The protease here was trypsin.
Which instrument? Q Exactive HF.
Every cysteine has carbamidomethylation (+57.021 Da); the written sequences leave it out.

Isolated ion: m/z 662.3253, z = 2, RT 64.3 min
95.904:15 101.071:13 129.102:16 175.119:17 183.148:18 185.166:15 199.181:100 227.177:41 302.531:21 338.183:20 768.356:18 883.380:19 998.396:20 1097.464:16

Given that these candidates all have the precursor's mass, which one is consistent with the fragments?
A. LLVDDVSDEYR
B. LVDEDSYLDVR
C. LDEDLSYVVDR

Candidate A: LLVDDVSDEYR.

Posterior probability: 99%
Identified fragments:
  175.12 y1
  199.18 a2
  227.18 b2
  338.18 y2
  768.36 y6
  883.38 y7
  998.40 y8
  1097.46 y9